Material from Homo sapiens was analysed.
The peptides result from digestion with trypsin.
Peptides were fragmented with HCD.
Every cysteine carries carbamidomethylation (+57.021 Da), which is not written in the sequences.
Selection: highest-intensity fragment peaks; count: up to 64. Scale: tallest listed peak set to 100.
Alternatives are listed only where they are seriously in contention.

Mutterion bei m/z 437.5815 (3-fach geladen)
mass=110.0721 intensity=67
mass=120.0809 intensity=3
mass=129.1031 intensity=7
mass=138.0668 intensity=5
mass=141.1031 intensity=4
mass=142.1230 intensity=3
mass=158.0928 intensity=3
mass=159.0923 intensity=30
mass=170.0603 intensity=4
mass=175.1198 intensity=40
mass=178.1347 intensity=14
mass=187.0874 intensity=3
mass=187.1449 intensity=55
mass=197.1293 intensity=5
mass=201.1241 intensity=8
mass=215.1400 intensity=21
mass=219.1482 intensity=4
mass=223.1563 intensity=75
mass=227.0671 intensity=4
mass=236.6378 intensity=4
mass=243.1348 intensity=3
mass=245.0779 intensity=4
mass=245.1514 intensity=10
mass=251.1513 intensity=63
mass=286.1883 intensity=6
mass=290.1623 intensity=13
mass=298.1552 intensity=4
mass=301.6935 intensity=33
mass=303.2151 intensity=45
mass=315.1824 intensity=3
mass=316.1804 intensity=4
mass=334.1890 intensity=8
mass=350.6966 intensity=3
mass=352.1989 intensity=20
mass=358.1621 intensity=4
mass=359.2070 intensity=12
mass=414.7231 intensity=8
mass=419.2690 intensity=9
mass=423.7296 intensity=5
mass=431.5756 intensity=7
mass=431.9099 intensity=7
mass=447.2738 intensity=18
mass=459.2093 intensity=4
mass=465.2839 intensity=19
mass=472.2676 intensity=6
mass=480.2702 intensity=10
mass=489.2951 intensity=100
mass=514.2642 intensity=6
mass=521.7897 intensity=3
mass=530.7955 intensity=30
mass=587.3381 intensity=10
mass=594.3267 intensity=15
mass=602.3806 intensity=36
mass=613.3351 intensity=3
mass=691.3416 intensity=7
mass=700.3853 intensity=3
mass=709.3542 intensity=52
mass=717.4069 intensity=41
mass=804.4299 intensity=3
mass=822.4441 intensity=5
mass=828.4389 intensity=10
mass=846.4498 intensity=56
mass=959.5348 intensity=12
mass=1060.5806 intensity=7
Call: HITIEDLWKR
Probability: 99%
Close rivals: none
Modifications: none | Calculated mass: 1309.7143 Da | Error: +6.4 ppm | Share of listed intensity explained: 91% | Bond coverage: 9 of 9 | Protein: Stromal interaction molecule 2 (STIM2, Q9P246) | Protein's organism: Homo sapiens | Neutral mass: 1309.723 Da | Stretches of unproven order: none
What each peak is: [(110.0721, "imm H"), (158.0928, "y1-17"), (159.0923, "imm W"), (175.1198, "y1"), (187.1449, "internal-IT-28"), (197.1293, "internal-IT-18"), (215.1400, "internal-IT"), (223.1563, "a2"), (227.0671, "internal-ED-18"), (236.6378, "y3-17^2"), (243.1348, "internal-IE"), (245.0779, "internal-ED"), (245.1514, "y3^2"), (251.1513, "b2"), (286.1883, "y2-17"), (301.6935, "y4^2"), (303.2151, "y2"), (315.1824, "internal-WK"), (334.1890, "b3-18"), (350.6966, "y5-17^2"), (352.1989, "b3"), (358.1621, "internal-IED"), (359.2070, "y5^2"), (414.7231, "y6-18^2"), (423.7296, "y6^2"), (431.5756, "prec-18^3"), (431.9099, "prec-18^3 M+1"), (447.2738, "b4-18"), (459.2093, "internal-TIED"), (465.2839, "b4"), (472.2676, "y3-17"), (480.2702, "y7^2"), (489.2951, "y3"), (521.7897, "y8-18^2"), (530.7955, "y8^2"), (587.3381, "y9^2"), (594.3267, "b5"), (602.3806, "y4"), (691.3416, "b6-18"), (700.3853, "y5-17"), (709.3542, "b6"), (717.4069, "y5"), (804.4299, "b7-18"), (822.4441, "b7"), (828.4389, "y6-18"), (846.4498, "y6"), (959.5348, "y7"), (1060.5806, "y8")]